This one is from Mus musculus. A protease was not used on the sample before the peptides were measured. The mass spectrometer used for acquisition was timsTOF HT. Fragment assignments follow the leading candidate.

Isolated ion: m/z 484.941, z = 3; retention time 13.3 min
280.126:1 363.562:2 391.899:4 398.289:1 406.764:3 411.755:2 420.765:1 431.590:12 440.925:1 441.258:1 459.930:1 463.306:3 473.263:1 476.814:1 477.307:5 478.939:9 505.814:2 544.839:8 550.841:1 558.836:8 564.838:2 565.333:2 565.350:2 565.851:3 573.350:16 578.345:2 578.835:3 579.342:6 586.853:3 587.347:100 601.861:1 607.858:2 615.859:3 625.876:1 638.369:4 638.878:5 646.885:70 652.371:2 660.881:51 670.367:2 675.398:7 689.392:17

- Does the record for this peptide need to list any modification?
  The answer is no.

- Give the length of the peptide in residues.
  It has 13 residues.

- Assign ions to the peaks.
  670.37,y12^2
398.29,b3 +LKR
420.77,b7^2
477.31,b8^2 +L
558.84,b9^2 +Y
587.35,b10^2 +G
660.88,b11^2 +F
689.39,b12^2 +G
411.76,b7-18^2
578.35,b10-18^2
578.84,b10-17^2
652.37,b11-17^2
478.94,parent-18^3

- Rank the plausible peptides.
  #1 LKRQGRTLYGFGG | 0.99

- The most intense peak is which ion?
  m/z 587.347, ion b10^2, the first 10 residues (LKRQGRTLYG), charge 2+.

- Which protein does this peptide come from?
  Histone H4 (H4c1, P62806), residues 91 to 103; number of other genes with the same peptide: 1.

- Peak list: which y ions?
  y12.

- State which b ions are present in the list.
  b3, b7, b8, b9, b10, b11 and b12.